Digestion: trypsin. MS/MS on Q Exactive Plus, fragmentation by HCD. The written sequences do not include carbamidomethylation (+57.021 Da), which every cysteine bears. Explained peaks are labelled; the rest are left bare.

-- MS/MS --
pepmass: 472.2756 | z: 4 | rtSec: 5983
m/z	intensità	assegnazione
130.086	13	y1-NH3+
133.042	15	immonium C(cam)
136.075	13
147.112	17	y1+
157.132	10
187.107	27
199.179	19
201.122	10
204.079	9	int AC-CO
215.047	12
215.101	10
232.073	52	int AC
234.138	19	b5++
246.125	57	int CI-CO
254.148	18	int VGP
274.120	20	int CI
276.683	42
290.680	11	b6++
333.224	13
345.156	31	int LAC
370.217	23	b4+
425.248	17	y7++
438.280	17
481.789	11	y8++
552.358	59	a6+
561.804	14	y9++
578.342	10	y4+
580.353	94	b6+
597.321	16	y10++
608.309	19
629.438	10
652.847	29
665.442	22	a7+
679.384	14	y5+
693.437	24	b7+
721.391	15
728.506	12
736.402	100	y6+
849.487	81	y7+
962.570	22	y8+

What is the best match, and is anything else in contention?
GRVGPLLACIIGTQFRK
ID confidence: very high

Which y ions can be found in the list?
y1, y4, y5, y6, y7, y8, y9 and y10.

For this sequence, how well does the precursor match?
Referenced to the computed m/z of 472.2753, the error is +0.7 ppm.

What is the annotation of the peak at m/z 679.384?
That's y5+ at m/z 679.384, in other words the last 5 residues (TQFRK), charge 1+.